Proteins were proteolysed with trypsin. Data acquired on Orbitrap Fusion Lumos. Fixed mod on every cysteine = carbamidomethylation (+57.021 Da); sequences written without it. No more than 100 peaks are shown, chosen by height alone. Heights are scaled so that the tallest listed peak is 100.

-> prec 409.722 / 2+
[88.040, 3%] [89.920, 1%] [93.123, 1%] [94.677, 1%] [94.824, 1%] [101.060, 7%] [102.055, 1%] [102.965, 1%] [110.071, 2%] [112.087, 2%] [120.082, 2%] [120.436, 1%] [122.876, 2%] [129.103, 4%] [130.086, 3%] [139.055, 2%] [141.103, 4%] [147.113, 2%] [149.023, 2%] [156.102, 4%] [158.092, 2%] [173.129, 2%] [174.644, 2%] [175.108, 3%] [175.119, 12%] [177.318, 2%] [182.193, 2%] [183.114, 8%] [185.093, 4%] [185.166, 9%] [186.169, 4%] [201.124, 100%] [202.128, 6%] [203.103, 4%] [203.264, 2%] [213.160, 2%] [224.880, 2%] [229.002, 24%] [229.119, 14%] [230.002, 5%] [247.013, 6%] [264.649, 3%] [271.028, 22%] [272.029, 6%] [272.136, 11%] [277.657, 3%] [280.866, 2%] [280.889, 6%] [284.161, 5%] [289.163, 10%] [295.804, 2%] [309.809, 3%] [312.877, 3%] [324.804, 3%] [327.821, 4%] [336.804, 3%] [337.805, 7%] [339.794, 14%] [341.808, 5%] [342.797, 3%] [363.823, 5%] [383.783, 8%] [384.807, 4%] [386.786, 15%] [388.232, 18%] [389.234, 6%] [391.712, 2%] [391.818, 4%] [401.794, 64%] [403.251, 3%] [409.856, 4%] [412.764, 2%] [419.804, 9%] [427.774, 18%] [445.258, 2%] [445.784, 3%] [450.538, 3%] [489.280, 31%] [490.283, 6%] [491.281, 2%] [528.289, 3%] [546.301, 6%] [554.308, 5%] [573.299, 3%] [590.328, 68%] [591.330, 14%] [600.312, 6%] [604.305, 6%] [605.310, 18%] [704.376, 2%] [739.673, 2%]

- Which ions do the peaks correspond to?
  y1 +R (175.119); y2 +N (289.163); y3 +V (388.232); y4 +T (489.280); y5 +T (590.328); b2 +DL (229.119); y1-NH3 (158.092); y2-NH3 (272.136); y5-NH3 (573.299); a1 (88.040); a2 (201.124); int TT-CO (175.108); int TT-H2O (185.093); int TT (203.103); immonium R-NH3 (112.087); a2 M+1 (202.128); y3 M+1 (389.234); y4 M+1 (490.283); y5 M+1 (591.330)

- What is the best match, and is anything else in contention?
  #1 DLTTVNR: 95%